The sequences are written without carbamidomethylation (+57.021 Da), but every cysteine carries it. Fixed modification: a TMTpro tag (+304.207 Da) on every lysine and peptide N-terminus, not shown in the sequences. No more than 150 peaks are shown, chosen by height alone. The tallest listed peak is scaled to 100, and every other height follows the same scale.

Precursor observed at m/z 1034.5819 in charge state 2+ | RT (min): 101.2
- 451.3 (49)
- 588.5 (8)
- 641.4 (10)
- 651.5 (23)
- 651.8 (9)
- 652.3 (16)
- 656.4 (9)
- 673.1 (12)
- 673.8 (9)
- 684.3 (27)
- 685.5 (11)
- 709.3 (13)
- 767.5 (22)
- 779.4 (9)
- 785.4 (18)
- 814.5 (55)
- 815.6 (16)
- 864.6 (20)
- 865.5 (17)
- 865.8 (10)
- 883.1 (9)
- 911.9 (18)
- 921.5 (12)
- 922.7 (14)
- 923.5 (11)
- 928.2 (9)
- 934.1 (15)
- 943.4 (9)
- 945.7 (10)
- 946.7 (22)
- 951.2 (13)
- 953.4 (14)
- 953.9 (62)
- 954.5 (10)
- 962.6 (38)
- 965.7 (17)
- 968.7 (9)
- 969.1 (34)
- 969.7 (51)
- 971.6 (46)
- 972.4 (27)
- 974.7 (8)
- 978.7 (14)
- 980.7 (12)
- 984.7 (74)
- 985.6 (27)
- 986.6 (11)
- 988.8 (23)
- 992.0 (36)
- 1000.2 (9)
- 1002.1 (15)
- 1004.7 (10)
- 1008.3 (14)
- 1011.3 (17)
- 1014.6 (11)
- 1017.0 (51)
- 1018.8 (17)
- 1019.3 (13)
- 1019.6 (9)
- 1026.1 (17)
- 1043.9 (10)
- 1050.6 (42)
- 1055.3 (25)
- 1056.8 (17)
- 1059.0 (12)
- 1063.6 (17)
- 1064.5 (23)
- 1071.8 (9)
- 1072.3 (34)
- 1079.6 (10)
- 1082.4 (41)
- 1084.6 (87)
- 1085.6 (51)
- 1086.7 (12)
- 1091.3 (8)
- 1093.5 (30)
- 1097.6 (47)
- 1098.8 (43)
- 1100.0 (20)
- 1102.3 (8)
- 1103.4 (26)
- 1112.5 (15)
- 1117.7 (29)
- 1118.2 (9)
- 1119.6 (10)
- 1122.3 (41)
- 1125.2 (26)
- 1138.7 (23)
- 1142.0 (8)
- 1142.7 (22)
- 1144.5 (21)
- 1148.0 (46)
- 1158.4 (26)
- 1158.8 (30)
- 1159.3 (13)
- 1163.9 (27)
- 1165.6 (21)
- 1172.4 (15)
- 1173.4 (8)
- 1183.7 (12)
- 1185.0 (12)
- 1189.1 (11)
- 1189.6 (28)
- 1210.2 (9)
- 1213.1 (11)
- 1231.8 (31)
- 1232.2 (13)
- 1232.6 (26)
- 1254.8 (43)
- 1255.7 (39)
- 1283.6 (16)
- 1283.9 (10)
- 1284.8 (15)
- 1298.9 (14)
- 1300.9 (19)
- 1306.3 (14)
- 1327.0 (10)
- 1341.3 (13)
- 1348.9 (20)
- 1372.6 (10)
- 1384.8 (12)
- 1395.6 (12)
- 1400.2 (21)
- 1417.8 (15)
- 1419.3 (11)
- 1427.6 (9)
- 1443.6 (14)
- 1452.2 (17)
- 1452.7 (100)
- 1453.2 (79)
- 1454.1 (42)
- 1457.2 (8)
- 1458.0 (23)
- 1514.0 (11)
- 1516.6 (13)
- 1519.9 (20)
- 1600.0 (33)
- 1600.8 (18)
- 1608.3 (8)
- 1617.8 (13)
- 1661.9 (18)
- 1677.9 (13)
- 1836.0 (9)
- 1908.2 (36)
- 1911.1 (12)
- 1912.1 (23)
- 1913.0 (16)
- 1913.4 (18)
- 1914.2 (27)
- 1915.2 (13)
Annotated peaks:
1084.6: b6
984.7: y6
814.5: y4
1085.6: b6 M+1
451.3: y1
1097.6: y7
971.6: b5
1254.8: b8
1255.7: b8 M+1
985.6: y6 M+1
651.5: y3
767.5: b4-H2O
785.4: b4
815.6: y4 M+1
1417.8: b9
1384.8: y9
1514.0: y10
1283.9: y8
656.4: a3
Suggested sequence: SYETWIGIYTVK [secure, 99%]
Molecular formula: C86[13C]14H152N16[15N]4O26
Calculated monoisotopic mass: 2067.1538 Da
Backbone bonds with an ion: 8 of 11
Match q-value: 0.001

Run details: Taxon: Macaca mulatta. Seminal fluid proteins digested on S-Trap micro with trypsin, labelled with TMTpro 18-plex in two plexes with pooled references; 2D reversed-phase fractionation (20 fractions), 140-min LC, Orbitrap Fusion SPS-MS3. Sample details: run type: fraction series; material: seminal fluid; mixed conditions: pre-THC, moderate THC, heavy THC and post-discontinuation samples plus pooled reference. Digestion: trypsin. The mass spectrometer was Orbitrap Fusion. MS2 resolution: low (0.5 m/z tolerance).